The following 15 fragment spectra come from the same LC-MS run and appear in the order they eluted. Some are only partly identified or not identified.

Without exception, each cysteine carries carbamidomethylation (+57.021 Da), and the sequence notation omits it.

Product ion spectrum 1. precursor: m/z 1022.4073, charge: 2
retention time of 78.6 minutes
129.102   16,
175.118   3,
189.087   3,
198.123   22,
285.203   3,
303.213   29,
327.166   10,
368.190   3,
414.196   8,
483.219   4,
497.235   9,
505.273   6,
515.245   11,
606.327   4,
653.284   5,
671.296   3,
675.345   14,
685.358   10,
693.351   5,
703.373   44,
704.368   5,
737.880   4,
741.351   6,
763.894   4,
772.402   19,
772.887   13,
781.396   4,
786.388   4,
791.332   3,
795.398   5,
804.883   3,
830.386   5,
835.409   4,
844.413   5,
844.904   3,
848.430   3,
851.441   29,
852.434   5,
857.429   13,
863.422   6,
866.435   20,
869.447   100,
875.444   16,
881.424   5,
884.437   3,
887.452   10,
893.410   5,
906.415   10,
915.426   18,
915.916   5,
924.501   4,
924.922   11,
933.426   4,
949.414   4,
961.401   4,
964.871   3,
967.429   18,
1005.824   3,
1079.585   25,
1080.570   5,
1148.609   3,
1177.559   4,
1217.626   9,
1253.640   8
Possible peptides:
* TSS(+79.97)KESS(+79.97)PIPS(+79.97)PTSDRK, probability 0.30
* TS(+79.97)S(+79.97)KESSPIPS(+79.97)PTSDRK, probability 0.15
* TSS(+79.97)KES(+79.97)SPIPS(+79.97)PTSDRK, probability 0.15
* T(+79.97)SS(+79.97)KESSPIPS(+79.97)PTSDRK, probability 0.10
* something unlisted, probability 0.30
The fragments leave the site open.
Peaks accounted for, taking the likeliest candidate: y2 (303.213), y4 (505.273), y6 (703.373), y8 (967.429), y10 (1177.559), b2 (189.087), y1-H2O (129.102), y2-H2O (285.203), y6-H2O (685.358), y8-H3PO4 (869.447), y8-H2O (949.414), y10-H3PO4 (1079.585), b5-H3PO4 (515.245)

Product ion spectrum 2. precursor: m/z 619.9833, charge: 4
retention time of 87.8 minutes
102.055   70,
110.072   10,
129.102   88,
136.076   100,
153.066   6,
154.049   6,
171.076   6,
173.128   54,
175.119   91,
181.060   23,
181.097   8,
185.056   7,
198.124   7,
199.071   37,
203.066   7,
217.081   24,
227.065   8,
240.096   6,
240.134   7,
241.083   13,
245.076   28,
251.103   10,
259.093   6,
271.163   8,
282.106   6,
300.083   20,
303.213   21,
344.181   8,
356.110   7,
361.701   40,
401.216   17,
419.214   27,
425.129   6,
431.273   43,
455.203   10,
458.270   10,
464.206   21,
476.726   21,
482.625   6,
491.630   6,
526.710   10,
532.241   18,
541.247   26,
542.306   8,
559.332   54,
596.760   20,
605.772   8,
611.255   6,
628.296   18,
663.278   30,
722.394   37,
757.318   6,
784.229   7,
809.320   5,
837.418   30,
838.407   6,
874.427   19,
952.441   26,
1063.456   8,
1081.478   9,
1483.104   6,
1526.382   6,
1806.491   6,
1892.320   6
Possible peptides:
* KSLDS(+79.97)DES(+79.97)EDEEDDYQQKR isolated at M+1, probability 0.50
* KS(+79.97)LDSDES(+79.97)EDEEDDYQQKR isolated at M+1, probability 0.45
The fragments leave the site open.
Peaks accounted for, taking the likeliest candidate: y1 (175.119), y2 (303.213), y3 (431.273), y4 (559.332), y5 (722.394), y5++ (361.701), y6 (837.418), y6++ (419.214), y7 (952.441), y7++ (476.726), y8 (1081.478), y8++ (541.247), y9++ (605.772), y10++ (663.278), b5 (611.255), y4-NH3 (542.306), y8-H2O++ (532.241), y9-H2O++ (596.760), b2-H2O (198.124), b6-H3PO4 (628.296), int. DE-CO (217.081), int. DE-H2O (227.065), int. EE-H2O (241.083), int. DE (245.076), int. EE (259.093), immonium E (102.055), immonium Y (136.076)

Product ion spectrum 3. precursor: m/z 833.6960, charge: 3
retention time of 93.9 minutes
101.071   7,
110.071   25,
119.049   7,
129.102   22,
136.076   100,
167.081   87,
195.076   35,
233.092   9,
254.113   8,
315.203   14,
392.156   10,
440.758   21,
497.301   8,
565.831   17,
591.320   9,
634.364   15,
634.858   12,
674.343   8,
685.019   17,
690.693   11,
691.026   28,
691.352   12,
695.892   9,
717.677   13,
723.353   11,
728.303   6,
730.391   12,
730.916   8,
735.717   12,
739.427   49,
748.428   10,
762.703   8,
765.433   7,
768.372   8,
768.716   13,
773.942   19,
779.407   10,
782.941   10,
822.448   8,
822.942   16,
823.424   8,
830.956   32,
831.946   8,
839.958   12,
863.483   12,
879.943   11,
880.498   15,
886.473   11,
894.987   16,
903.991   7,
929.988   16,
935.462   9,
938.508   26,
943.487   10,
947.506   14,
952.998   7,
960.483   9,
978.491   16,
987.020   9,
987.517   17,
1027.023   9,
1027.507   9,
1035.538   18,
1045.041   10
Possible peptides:
* YS(+79.97)PS(+79.97)QNSPIHHIPSRRS(+79.97)PAK, probability 0.55
* YS(+79.97)PSQNS(+79.97)PIHHIPSRRS(+79.97)PAK, probability 0.15
* YS(+79.97)PS(+79.97)QNSPIHHIPS(+79.97)RRSPAK, probability 0.10
* Y(+79.97)S(+79.97)PSQNSPIHHIPSRRS(+79.97)PAK, probability 0.05
The fragments leave the site open.
Peaks accounted for, taking the likeliest candidate: y3 (315.203), y8 (978.491), y14++ (831.946), y16++ (952.998), y1-H2O (129.102), y8-H3PO4 (880.498), y8-H2O (960.483), y8-H3PO4++ (440.758), y9-H3PO4++ (497.301), y10-H3PO4++ (565.831), y11-H3PO4++ (634.364), y11-H2O++ (674.343), y13-H3PO4++ (739.427), y13-H2O++ (779.407), y14-H3PO4++ (782.941), y14-H2O++ (822.942), y14-NH3++ (823.424), y15-H3PO4++ (839.958), y15-H2O++ (879.943), y16-H3PO4++ (903.991), b2-H3PO4 (233.092), immonium Q (101.071), immonium H (110.071), immonium Y (136.076)

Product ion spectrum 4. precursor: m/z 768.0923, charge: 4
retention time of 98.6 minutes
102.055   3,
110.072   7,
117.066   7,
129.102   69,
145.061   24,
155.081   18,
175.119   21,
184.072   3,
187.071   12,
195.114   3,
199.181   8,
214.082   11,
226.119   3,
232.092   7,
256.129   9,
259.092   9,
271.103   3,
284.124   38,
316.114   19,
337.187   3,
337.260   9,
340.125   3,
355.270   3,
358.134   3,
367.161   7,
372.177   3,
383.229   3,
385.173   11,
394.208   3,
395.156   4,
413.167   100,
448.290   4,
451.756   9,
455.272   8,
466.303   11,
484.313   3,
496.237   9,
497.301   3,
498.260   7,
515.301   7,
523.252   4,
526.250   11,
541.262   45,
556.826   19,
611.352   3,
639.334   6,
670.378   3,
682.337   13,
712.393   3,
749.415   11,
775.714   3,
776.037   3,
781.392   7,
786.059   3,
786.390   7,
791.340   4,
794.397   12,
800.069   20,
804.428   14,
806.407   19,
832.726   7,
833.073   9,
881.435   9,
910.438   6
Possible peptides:
* SGSGSVGNGSSRYS(+79.97)PSQNS(+79.97)PIHHIPSRR isolated at M+1, probability 0.35
* SGSGS(+79.97)VGNGSSRYSPSQNS(+79.97)PIHHIPSRR isolated at M+1, probability 0.10
* SGSGSVGNGSS(+79.97)RYSPSQNS(+79.97)PIHHIPSRR isolated at M+1, probability 0.10
* SGSGSVGNGS(+79.97)SRYSPSQNS(+79.97)PIHHIPSRR isolated at M+1, probability 0.10
* something unlisted, probability 0.35
The fragments leave the site open.
Peaks accounted for, taking the likeliest candidate: y1 (175.119), y4 (515.301), y6++ (383.229), y7++ (451.756), y9++ (556.826), b2 (145.061), b3 (232.092), y12-H3PO4++ (712.393), y14-H3PO4++ (804.428), b3-H2O (214.082), b4-H2O (271.103), b5-H2O (358.134), a2 (117.066), immonium H (110.072)

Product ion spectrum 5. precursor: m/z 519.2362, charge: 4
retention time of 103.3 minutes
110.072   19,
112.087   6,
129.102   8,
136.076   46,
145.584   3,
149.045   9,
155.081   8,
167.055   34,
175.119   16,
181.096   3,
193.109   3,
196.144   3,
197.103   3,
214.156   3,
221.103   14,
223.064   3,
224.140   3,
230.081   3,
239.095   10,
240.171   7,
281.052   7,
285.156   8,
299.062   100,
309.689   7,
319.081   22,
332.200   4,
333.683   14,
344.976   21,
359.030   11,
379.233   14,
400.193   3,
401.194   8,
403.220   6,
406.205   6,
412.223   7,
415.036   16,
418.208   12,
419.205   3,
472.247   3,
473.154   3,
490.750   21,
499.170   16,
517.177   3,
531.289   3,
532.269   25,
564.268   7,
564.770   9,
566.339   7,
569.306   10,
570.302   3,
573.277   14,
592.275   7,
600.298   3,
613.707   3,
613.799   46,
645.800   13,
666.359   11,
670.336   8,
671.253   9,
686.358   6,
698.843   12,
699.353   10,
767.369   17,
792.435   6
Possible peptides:
* HT(+79.97)PTPGIYM(+15.99)GRPTYGSSR, probability 0.98
Peaks accounted for: y1 (175.119), y4 (406.205), y7 (767.369), y9++ (490.750), y10++ (564.268), y11++ (645.800), b2 (319.081), b4 (517.177), b6 (671.253), y10-CH4SO++ (532.269), y11-CH4SO++ (613.799), b2-H3PO4 (221.103), b4-H3PO4 (419.205), b4-H2O (499.170), b6-H3PO4 (573.277), b7-H3PO4 (686.358), immonium H (110.072), immonium R-NH3 (112.087), immonium Y (136.076), y10++ 13C (564.770)

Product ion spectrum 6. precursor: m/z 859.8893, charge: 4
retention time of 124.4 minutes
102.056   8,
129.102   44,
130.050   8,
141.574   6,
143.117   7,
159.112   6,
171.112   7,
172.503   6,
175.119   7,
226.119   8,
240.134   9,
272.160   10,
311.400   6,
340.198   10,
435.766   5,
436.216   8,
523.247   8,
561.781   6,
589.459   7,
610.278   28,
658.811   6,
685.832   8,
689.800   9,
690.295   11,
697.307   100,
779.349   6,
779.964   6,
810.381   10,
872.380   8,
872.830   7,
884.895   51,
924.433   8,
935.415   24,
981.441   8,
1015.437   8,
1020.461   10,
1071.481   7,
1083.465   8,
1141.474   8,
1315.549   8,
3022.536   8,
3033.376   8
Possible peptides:
* VSES(+79.97)EGKLEGQATAVTPNKNSSCGGGISSSSSSR isolated at M+1, probability 0.35
* VS(+79.97)ESEGKLEGQATAVTPNKNSSCGGGISSSSSSR isolated at M+1, probability 0.35
* VSESEGKLEGQAT(+79.97)AVTPNKNSSCGGGISSSSSSR isolated at M+1, probability 0.15
The fragments leave the site open.
Peaks accounted for, taking the likeliest candidate: y1 (175.119), y4 (436.216), y5 (523.247), y6 (610.278), y7 (697.307), y8 (810.381), y10 (924.433), y11 (981.441), y12 (1141.474), y14 (1315.549), y16++ (779.349), y18++ (884.895), y19++ (935.415), y21++ (1020.461), b13-H2O++ (689.800), b13-NH3++ (690.295), a2 (159.112), int. AV-CO (143.117), int. AV (171.112), int. TAV (272.160), int. PNK (340.198), immonium E (102.056)

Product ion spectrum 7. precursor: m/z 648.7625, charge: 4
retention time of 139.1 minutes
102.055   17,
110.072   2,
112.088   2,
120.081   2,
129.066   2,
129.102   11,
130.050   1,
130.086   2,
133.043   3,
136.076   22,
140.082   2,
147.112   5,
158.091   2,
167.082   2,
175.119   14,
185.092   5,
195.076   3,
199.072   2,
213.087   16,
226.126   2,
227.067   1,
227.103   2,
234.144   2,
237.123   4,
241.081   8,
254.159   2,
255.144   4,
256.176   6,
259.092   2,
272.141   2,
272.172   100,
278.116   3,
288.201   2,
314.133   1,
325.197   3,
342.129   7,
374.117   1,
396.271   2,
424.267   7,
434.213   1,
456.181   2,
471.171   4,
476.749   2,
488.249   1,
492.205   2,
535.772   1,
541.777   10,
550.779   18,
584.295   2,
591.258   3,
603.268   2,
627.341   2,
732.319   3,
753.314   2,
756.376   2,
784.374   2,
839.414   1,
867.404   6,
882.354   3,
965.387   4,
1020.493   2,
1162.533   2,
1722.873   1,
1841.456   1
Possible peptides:
* RVS(+79.97)VCAETYNPDEEEEDTDPR isolated at M+1, probability 0.99
Peaks accounted for: y1 (175.119), y2 (272.172), y4 (488.249), y5 (603.268), y6 (732.319), b2 (256.176), b6 (753.314), b7 (882.354), b8++ (492.205), y1-NH3 (158.091), y2-H2O (254.159), y2-NH3 (255.144), b2-NH3++ (120.081), b3-H3PO4 (325.197), b4-H3PO4 (424.267), b5-H3PO4 (584.295), b7-H3PO4 (784.374), b8-H2O (965.387), b10-H3PO4 (1162.533), int. PD-CO (185.092), int. PD (213.087), int. EE-H2O (241.081), int. EE (259.092), int. YN (278.116), int. TDP (314.133), int. PDE (342.129), int. DEE (374.117), int. PDEE (471.171), immonium E (102.055), immonium R-NH3 (112.088), immonium C(cam) (133.043), immonium Y (136.076)

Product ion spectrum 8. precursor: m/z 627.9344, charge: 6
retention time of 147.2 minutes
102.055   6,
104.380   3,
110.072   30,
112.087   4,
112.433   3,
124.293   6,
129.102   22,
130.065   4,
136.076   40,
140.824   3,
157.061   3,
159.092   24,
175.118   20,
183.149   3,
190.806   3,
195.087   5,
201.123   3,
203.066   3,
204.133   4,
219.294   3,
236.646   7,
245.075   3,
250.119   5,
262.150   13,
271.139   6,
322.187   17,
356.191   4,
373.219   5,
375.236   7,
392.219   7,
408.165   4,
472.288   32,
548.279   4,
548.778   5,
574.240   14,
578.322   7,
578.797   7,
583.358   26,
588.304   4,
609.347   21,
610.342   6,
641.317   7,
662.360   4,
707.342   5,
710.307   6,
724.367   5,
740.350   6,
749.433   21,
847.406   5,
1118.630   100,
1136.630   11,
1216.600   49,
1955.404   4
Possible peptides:
* IGHHS(+79.97)TSDDSSAYRS(+79.97)VDEVNYWDKQDHPISR isolated at M+1, probability 0.10
* IGHHS(+79.97)TS(+79.97)DDSSAYRSVDEVNYWDKQDHPISR isolated at M+1, probability 0.05
* IGHHSTS(+79.97)DDSSAYRS(+79.97)VDEVNYWDKQDHPISR isolated at M+1, probability 0.05
* IGHHS(+79.97)TSDDSS(+79.97)AYRSVDEVNYWDKQDHPISR isolated at M+1, probability 0.05
* something unlisted, probability 0.75
The fragments leave the site open.
Peaks accounted for, taking the likeliest candidate: y1 (175.118), y2 (262.150), y3 (375.236), y4 (472.288), y4++ (236.646), y5 (609.347), y6 (724.367), y9++ (548.279), y10++ (641.317), y6-NH3 (707.342), immonium E (102.055), immonium H (110.072), immonium R-NH3 (112.087), immonium Y (136.076), immonium W (159.092), y9++ 13C (548.778)

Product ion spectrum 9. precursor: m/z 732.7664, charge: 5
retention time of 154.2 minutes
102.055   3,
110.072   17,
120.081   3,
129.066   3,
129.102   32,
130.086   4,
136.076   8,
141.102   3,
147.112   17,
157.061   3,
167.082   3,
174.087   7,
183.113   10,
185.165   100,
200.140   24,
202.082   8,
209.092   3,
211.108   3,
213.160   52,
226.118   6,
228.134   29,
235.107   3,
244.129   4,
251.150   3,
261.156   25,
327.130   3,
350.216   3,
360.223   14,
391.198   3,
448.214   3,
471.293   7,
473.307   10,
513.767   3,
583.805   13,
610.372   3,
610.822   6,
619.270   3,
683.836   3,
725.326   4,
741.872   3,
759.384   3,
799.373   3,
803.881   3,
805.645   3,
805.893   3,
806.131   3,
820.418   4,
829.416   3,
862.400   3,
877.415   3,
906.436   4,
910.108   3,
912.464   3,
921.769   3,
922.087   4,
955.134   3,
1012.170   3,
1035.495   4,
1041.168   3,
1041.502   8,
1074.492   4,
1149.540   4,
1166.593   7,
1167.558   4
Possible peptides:
* LVINSGNGAVEDRKPSGLN(+0.98)GEASKS(+79.97)QEMVHLVNK isolated at M+1, probability 0.55
* LVINSGN(+0.98)GAVEDRKPSGLNGEASKS(+79.97)QEMVHLVNK isolated at M+1, probability 0.20
* LVINSGNGAVEDRKPSGLNGEASKS(+79.97)QEMVHLVNK isolated at M+2, probability 0.05
* LVIN(+0.98)SGNGAVEDRKPSGLNGEASKS(+79.97)QEMVHLVNK isolated at M+1, probability 0.05
The 1 Da shift has two readings: isotope or deamidation.
Peaks accounted for, taking the likeliest candidate: y1 (147.112), y2 (261.156), y3 (360.223), y4 (473.307), y5 (610.372), y21++ (1167.558), y32+++ (1149.540), b2 (213.160), y1-H2O (129.102), y1-NH3 (130.086), y2-NH3 (244.129), y10-H3PO4 (1166.593), y10-H3PO4++ (583.805), a2 (185.165), int. GA (129.066), int. NS-CO (174.087), int. IN-CO (200.140), int. NS (202.082), int. IN (228.134), int. HL (251.150), int. VHL (350.216), immonium E (102.055), immonium H (110.072)

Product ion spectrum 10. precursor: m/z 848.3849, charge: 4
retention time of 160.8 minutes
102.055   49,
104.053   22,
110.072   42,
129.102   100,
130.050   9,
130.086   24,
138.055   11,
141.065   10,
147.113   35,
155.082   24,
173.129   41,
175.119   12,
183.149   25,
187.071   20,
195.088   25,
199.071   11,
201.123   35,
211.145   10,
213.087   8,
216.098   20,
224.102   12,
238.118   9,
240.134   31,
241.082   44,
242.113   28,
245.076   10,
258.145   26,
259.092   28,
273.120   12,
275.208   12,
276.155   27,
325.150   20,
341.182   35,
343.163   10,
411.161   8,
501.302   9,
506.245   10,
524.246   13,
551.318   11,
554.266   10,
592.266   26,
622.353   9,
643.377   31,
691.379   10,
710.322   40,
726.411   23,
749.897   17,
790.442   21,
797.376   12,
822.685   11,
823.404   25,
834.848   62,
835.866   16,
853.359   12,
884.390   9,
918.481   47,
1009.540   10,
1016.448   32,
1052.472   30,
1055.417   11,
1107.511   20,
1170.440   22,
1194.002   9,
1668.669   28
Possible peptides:
* TVGT(+79.97)PIASVPGSTNTGTVPGSEKDSDSMETEEK isolated at M+2, probability 0.45
* T(+79.97)VGTPIASVPGSTNTGTVPGSEKDSDSMETEEK isolated at M+2, probability 0.15
* TVGTPIAS(+79.97)VPGSTNTGTVPGSEKDSDSMETEEK isolated at M+2, probability 0.10
* TVGT(+79.97)PIASVPGSTN(+0.98)TGTVPGSEKDSDSMETEEK isolated at M+1, probability 0.05
* something unlisted, probability 0.25
Peaks accounted for, taking the likeliest candidate: y1 (147.113), y2 (276.155), y4 (506.245), y7 (853.359), y9 (1055.417), y10 (1170.440), y15++ (834.848), y16++ (884.390), b2 (201.123), b3 (258.145), y1-H2O (129.102), y1-NH3 (130.086), b3-H2O (240.134), b4-H3PO4 (341.182), b6-H3PO4 (551.318), b7-H3PO4 (622.353), a2 (173.129), int. PGS-H2O (224.102), int. PGS (242.113), int. NTG (273.120), int. PGST (343.163), immonium E (102.055), immonium M (104.053)

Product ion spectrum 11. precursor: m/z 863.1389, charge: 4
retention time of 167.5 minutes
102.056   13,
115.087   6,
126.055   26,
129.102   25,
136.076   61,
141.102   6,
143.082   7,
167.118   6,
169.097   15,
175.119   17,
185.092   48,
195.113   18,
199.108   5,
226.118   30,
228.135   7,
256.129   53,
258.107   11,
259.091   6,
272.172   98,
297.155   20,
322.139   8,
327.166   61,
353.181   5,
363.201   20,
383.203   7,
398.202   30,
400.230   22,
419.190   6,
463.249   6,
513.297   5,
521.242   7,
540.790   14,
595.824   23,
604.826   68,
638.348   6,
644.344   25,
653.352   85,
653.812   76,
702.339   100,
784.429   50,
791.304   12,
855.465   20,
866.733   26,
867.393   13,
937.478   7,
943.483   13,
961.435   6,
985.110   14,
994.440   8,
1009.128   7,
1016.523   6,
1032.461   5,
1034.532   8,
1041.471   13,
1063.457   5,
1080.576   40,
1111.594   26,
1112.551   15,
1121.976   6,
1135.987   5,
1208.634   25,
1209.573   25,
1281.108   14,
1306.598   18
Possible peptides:
* AAAAAAGS(+79.97)GT(+79.97)PREEEGPAGEAAASQPQAPTSVPGAR isolated at M+1, probability 0.55
* something unlisted, probability 0.45
Peaks accounted for: y1 (175.119), y4 (400.230), y8 (784.429), y9 (855.465), y11 (1080.576), y11++ (540.790), y12 (1208.634), y12++ (604.826), b2 (143.082), y4-NH3 (383.203), y12-H2O++ (595.824), b10-H3PO4 (791.304), b25-H3PO4++ (1135.987), a2 (115.087), int. GPA (226.118), int. AGE (258.107), int. PQA (297.155), int. QAPT (398.202), immonium E (102.056)

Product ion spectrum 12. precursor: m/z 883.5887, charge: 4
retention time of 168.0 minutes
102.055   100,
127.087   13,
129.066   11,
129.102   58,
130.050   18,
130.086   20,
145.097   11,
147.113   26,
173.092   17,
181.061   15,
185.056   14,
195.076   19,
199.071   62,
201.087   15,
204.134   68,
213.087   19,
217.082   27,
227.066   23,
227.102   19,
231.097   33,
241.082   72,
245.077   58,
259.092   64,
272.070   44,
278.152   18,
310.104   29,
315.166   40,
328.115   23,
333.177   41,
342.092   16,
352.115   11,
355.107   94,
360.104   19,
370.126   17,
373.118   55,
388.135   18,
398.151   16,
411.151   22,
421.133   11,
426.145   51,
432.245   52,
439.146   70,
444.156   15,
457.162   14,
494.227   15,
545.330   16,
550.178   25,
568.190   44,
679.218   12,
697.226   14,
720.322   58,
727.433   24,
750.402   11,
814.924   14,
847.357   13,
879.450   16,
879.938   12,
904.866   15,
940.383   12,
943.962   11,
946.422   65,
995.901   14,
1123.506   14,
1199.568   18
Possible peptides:
* EES(+79.97)EEEEDEDDEEEEEEEKEKS(+79.97)LIVEGK isolated at M+2, probability 0.99
Peaks accounted for: y1 (147.113), y2 (204.134), y3 (333.177), y4 (432.245), y5 (545.330), b2 (259.092), y1-H2O (129.102), y1-NH3 (130.086), y3-H2O (315.166), y7-H3PO4 (727.433), y13-H3PO4++ (750.402), y14-H3PO4++ (814.924), y15-H3PO4++ (879.450), y16-H3PO4++ (943.962), y19-H3PO4++ (1123.506), b2-H2O (241.082), b3-H3PO4 (328.115), a1 (102.055), a2 (231.097), int. DED-H2O (342.092), int. DED (360.104), int. EEE-H2O (370.126), int. EEE (388.135)

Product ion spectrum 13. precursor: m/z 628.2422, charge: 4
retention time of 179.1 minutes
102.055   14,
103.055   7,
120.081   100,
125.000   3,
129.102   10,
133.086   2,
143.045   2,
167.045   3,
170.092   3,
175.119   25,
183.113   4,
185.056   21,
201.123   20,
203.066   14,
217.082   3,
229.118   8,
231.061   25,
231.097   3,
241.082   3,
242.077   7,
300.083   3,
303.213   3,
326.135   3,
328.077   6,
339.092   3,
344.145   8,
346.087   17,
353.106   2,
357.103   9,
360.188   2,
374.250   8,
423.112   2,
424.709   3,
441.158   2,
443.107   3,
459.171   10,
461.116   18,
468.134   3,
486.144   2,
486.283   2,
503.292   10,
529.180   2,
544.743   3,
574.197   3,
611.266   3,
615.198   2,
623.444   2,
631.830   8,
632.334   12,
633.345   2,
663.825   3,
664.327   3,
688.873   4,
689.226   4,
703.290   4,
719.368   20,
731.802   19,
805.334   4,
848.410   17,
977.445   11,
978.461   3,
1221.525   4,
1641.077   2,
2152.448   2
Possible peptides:
* DDDDIDLFGS(+79.97)DDEEESEEAKR isolated at M+1, probability 0.99
Peaks accounted for: y1 (175.119), y2 (303.213), y3 (374.250), y4 (503.292), y5 (632.334), y6 (719.368), y6++ (360.188), y7 (848.410), y7++ (424.709), y8 (977.445), y10 (1221.525), y10++ (611.266), b2 (231.061), b3 (346.087), b4 (461.116), b5 (574.197), b6 (689.226), y9-H2O++ (544.743), y12-H3PO4++ (703.290), y13-H3PO4++ (731.802), y14-H3PO4++ (805.334), b3-H2O (328.077), b4-H2O (443.107), a2 (203.066), int. DI-CO (201.123), int. ES (217.082), int. DI (229.118), int. DDI (344.145), int. DDDI (459.171), immonium E (102.055), immonium F (120.081)

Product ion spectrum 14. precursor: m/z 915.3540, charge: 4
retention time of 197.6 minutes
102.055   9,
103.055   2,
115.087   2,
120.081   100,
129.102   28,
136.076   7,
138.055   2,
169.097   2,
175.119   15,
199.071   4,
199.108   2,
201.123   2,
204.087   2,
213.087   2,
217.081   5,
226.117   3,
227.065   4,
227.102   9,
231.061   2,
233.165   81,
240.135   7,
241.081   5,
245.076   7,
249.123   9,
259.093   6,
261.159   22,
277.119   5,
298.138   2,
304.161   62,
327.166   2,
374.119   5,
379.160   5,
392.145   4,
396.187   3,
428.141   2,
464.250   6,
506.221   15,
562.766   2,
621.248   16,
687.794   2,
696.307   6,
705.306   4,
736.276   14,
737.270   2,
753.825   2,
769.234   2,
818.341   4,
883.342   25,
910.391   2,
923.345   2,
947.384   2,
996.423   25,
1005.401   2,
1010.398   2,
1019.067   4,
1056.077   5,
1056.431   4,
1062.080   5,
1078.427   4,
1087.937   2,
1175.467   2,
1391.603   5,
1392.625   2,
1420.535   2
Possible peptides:
* LFEDDDS(+79.97)NEKLFDEEEDSS(+79.97)EKLFDDSDER isolated at M+1, probability 0.45
* LFEDDDS(+79.97)NEKLFDEEEDS(+79.97)SEKLFDDSDER isolated at M+1, probability 0.40
* something unlisted, probability 0.15
The fragments leave the site open.
Peaks accounted for, taking the likeliest candidate: y1 (175.119), y2 (304.161), y4 (506.221), y5 (621.248), y6 (736.276), y7 (883.342), y8 (996.423), y9++ (562.766), b2 (261.159), y12-H3PO4++ (705.306), a2 (233.165), int. ED-CO (217.081), int. ED-H2O (227.065), int. DD (231.061), int. EE-H2O (241.081), int. ED (245.076), int. FE-CO (249.123), int. EE (259.093), int. FE (277.119), int. DEE (374.119), int. FED (392.145), immonium E (102.055), immonium F (120.081)

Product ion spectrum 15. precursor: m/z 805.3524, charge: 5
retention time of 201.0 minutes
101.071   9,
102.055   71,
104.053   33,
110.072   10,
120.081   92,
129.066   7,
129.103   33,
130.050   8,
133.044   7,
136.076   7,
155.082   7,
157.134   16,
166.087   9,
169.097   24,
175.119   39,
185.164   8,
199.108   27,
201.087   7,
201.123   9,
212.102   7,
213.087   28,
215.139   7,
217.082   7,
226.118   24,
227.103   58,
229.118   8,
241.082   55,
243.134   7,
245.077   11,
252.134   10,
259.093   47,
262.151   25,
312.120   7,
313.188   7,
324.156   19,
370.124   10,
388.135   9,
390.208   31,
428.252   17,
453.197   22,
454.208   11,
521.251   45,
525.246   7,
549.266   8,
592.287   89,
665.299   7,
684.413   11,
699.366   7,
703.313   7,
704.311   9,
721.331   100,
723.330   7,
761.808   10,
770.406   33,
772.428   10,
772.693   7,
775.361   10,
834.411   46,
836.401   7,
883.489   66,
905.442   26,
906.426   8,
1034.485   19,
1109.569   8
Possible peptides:
* APSKVTDALPEPEPPGAMAAS(+79.97)EDEEEEEEALEAMQSR isolated at M+2, probability 0.90
Peaks accounted for: y1 (175.119), y2 (262.151), y3 (390.208), y4 (521.251), y5 (592.287), y6 (721.331), y7 (834.411), y8 (905.442), y9 (1034.485), b2 (169.097), b7 (699.366), b8 (770.406), b9 (883.489), b11 (1109.569), y6-H2O (703.313), y6-NH3 (704.311), int. GA (129.066), int. PG (155.082), int. PE-CO (199.108), int. EA (201.087), int. VT (201.123), int. LE-CO (215.139), int. TD (217.082), int. PGA (226.118), int. PE (227.103), int. EE-H2O (241.082), int. LE (243.134), int. ED (245.077), int. PPG (252.134), int. EE (259.093), int. PSK (313.188), int. PEP (324.156), int. EEE-H2O (370.124), int. EEE (388.135), int. PEPE (453.197), int. PPGAMA (525.246), int. PEPPGA (549.266), immonium Q (101.071), immonium E (102.055), immonium M (104.053)

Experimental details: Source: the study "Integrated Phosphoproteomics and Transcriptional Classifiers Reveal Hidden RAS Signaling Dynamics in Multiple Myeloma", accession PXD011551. Sample from Homo sapiens. Phosphoproteomics of human multiple myeloma cell lines to study RAS-related signaling. Here two lines, MM.1S and AMO-1, are profiled in three biological replicates each, label-free. The protein sample was treated with trypsin for digestion. The peptide ions were fragmented by HCD; the mass spectrometer was Q Exactive Plus.